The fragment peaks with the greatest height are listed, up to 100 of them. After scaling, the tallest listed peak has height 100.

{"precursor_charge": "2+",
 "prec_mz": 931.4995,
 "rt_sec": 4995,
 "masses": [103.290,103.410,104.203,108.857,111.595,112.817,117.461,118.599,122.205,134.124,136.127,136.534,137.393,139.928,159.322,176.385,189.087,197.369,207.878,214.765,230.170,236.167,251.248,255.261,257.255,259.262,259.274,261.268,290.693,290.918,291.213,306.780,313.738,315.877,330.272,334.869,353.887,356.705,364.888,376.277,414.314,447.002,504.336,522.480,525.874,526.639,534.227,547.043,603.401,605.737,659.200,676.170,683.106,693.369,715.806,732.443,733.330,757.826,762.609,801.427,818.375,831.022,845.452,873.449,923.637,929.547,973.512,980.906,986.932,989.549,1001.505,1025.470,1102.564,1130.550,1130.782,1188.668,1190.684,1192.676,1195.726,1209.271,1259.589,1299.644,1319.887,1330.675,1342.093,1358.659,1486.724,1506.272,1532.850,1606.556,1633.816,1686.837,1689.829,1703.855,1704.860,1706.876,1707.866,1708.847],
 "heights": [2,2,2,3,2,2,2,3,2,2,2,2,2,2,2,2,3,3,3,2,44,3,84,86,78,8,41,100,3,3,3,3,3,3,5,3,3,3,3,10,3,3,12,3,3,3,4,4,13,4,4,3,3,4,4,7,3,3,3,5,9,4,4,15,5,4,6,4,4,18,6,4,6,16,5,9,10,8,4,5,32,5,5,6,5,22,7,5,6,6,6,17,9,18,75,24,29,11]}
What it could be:
* [+42.0106]-ASEADK[+229.1629]GAEEVQK[+229.1629], 0.99
Modifications: acetylation on the N-terminus, a TMT 6/10/11-plex tag on K6 and a TMT 6/10/11-plex tag on K13 | Calculated monoisotopic mass: 1860.9835 Da | Precursor error: +0.5 ppm | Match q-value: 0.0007 | Measured neutral mass: 1860.984 Da | Order not shown by the fragments: A1-E3, A4-K6, G7-A8
Marked peaks: 230.17 [whole tag], 1259.59 [b10], 1358.66 [b11], 989.55 [y7], 1130.55 [b9], 873.45 [b6], 603.40 [y3], 504.34 [y2], 376.28 [y1], 732.44 [y4], 1486.72 [b12], 973.51 [a8], 1001.51 [b8], 1532.85 [y10], 845.45 [a6]

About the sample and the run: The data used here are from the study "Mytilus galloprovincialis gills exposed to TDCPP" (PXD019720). In terms of species, the sample is from Mytilus galloprovincialis. Recorded for this sample: run type: fraction series; material: gills; mixed conditions: control, solvent control (acetone) and TDCPP 10 µg/L at 7 and 28 days; extract: high pH reversed-phase peptide fraction; fraction: fraction 1. Cleavage enzyme: trypsin. Note that the instrument was LTQ Orbitrap Elite.